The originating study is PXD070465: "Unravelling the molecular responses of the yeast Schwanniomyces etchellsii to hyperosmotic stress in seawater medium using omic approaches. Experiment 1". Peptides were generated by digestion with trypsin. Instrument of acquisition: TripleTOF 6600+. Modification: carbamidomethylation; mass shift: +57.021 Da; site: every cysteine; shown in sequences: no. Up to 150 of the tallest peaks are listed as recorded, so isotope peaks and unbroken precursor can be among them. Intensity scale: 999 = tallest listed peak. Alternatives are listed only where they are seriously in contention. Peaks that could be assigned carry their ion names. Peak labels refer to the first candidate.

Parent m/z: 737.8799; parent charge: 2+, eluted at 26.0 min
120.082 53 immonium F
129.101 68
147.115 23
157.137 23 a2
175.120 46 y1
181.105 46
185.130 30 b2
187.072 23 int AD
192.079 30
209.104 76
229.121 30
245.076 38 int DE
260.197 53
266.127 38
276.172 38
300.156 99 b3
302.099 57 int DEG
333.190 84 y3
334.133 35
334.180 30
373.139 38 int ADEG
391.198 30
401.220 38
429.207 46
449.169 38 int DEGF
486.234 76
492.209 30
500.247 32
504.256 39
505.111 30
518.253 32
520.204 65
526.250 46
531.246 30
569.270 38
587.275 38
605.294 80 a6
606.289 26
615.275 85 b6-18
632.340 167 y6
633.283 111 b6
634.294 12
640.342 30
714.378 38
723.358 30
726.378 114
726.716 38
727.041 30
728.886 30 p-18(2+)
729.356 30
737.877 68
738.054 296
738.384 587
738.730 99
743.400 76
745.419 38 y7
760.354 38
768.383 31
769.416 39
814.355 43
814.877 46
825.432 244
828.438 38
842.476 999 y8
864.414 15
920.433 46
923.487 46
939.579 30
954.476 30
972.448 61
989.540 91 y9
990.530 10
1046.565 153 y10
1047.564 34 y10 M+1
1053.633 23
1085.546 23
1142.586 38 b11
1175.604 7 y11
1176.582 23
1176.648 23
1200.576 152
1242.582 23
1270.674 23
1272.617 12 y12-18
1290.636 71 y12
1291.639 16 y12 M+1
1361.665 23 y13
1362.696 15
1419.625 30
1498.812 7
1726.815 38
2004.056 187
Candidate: LADEGFPIGEIASR, 99%
Modifications: none
Theoretical neutral mass: 1473.7464 Da
Cleavages seen: 10 of 13
Observed mass: 1473.745 Da
Order taken from the database: G9-I11, A12-S13